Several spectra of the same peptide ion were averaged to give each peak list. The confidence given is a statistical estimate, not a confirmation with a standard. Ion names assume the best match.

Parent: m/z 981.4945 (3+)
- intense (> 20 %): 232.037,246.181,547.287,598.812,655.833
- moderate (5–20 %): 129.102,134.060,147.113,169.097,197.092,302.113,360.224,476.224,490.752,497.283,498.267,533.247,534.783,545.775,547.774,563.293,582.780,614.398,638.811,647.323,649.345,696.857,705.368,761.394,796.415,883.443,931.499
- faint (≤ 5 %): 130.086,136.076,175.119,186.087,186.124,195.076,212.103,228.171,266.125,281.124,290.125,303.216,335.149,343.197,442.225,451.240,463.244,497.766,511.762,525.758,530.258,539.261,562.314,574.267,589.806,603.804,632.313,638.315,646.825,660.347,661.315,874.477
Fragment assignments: 655.833 (y12++) | 246.181 (y2+) | 598.812 (y11++) | 931.499 (y8+) | 647.323 (y12-NH3++) | 147.113 (y1+) | 705.368 (y13++) | 129.102 (y1-H2O+) | 534.783 (y9++) | 761.394 (y6+) | 360.224 (y3+) | 563.293 (y10++) | 497.283 (y4+) | 696.857 (y13-NH3++) | 660.347 (y5+) | 130.086 (y1-NH3+) | 874.477 (y7+) | 589.806 (y11-H2O++) | 266.125 (internal AGH) | 136.076 (imm(Y)) | 228.171 (y2-H2O+) | 343.197 (y3-NH3+) | 646.825 (y12-H2O++)
Candidate peptides:
* IAKAATFAT[Phospho]S[Phospho]LGLKVNAGHGLTYHNVK: 0.40
* IAKAAT[Phospho]FAT[Phospho]SLGLKVNAGHGLTYHNVK: 0.30
* IAKAAT[Phospho]FATS[Phospho]LGLKVNAGHGLTYHNVK: 0.25

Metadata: The origin of the sample is Escherichia coli. MS/MS fragmentation: HCD.